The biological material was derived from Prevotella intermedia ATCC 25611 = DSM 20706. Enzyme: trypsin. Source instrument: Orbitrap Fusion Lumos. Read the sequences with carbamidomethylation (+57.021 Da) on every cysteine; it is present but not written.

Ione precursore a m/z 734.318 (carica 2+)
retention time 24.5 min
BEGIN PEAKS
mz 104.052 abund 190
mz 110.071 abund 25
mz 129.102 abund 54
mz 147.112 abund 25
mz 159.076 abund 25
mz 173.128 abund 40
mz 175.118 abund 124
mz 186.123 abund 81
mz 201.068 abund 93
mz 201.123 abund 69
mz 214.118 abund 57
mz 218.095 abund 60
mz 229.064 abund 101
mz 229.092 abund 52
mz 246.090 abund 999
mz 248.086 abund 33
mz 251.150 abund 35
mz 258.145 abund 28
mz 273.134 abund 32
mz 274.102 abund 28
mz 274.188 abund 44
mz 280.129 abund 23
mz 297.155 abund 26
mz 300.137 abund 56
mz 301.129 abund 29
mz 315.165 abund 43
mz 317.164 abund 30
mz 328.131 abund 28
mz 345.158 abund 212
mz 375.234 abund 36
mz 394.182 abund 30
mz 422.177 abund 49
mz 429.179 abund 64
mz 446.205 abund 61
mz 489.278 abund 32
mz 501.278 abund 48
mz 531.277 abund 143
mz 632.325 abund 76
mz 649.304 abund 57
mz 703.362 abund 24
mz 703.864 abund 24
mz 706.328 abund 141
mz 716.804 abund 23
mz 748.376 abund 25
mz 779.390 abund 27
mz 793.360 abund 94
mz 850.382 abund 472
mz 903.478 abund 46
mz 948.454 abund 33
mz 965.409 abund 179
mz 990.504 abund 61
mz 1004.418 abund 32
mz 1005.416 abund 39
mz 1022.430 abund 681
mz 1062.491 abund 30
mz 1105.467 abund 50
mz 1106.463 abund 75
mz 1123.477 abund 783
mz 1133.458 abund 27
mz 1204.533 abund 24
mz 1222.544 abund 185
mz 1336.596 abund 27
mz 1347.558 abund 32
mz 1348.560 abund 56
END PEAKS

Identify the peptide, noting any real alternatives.
MNVTGDGSGCNTVR, 99%

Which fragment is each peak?
104.05 M immonium, 159.08 internal TG, 173.13 internal VT-CO, 175.12 y1, 186.12 internal NV-CO, 201.12 internal VT, 214.12 internal NV, 218.10 a2, 229.06 b2-NH3, 246.09 b2, 258.15 internal VTG, 274.10 internal TGD, 274.19 y2, 297.16 internal NVT-H2O, 315.17 internal NVT, 317.16 a3, 328.13 b3-NH3, 345.16 b3, 375.23 y3, 429.18 b4-NH3, 446.21 b4, 489.28 y4, 649.30 y5, 706.33 y6, 793.36 y7, 850.38 y8, 965.41 y9, 1004.42 y10-H2O, 1005.42 y10-H2O iso1, 1022.43 y10, 1105.47 y11-H2O, 1123.48 y11, 1204.53 y12-H2O, 1222.54 y12, 1336.60 y13

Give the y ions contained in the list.
y1, y2, y3, y4, y5, y6, y7, y8, y9, y10, y11, y12 and y13.

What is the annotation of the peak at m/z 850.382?
Identity of m/z 850.382: y8 - the last 8 residues (GSGCNTVR), charge 1+.